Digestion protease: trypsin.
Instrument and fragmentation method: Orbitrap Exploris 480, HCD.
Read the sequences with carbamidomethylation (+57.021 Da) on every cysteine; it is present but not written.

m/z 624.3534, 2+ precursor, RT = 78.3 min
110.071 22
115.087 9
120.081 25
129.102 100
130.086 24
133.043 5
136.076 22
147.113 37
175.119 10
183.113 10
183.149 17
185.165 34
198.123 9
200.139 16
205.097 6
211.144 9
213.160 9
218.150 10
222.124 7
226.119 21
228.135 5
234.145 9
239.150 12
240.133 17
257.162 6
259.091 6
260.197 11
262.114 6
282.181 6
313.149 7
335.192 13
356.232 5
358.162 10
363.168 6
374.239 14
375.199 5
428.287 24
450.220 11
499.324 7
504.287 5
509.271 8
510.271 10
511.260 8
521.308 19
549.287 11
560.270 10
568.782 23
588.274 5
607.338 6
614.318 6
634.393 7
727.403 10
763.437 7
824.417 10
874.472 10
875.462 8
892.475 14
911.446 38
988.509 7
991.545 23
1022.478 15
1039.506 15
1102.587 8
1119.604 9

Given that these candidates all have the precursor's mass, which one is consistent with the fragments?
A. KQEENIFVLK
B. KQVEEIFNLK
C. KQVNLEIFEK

Candidate B. In terms of matched b and y ions, the counts are 6 for A, 15 for B and 6 for C.

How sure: secure
Assignments: F immonium (120.081); y1-H2O (129.102); y1-NH3 (130.086); y1 (147.113); b2-H2O (239.150); b2-NH3 (240.133); b2 (257.162); y2 (260.197); b3 (356.232); internal VEE (358.162); y3 (374.239); y4-NH3 (504.287); y4 (521.308); b5 (614.318); y5 (634.393); b6 (727.403); y6 (763.437); b7 (874.472); y7-NH3 (875.462); y7 (892.475); b8 (988.509); y8 (991.545); y9-NH3 (1102.587); y9 (1119.604)